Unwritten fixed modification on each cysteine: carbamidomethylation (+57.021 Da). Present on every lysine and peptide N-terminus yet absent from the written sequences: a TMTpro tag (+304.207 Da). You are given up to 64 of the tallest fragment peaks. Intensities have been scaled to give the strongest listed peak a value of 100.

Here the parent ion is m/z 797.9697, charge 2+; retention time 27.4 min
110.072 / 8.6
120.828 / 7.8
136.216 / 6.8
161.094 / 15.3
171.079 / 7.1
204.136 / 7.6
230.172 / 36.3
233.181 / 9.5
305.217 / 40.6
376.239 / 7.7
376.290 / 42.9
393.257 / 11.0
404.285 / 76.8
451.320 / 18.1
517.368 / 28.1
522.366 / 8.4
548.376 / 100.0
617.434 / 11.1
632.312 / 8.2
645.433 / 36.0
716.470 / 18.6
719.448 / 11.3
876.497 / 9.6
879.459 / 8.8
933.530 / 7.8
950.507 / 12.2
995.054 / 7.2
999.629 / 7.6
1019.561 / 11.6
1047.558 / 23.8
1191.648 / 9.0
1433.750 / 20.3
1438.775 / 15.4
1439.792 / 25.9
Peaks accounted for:
451.320 y1+ +K
548.376 y2+ +P
719.448 y4+ +GN
879.459 y5+ +C
950.507 y6+ +A
1191.648 y8+ +IQ
404.285 b1+ +V
517.368 b2+ +I
645.433 b3+ +Q
716.470 b4+ +A
876.497 b5+ +C
933.530 b6+ +G
1047.558 b7+ +N
376.290 a1+
617.434 a3+
1019.561 a7+
305.217 cleaved tag
Suggested sequence: VIQACGNPK (near certain, 99%)
Mods: only the fixed ones; Formula: C57[13C]14H121N15[15N]4O19S; Theoretical neutral mass: 1593.9158 Da; Bond coverage: 8 of 8; Source protein: Glypican-1 (Gpc1, Q9QZF2); Residues: 338-346

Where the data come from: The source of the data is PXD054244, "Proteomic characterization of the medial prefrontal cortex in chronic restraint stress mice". Species: Mus musculus. Conditions of this sample: material: medial prefrontal cortex. The digestion used trypsin. Instrument = Orbitrap Fusion Lumos.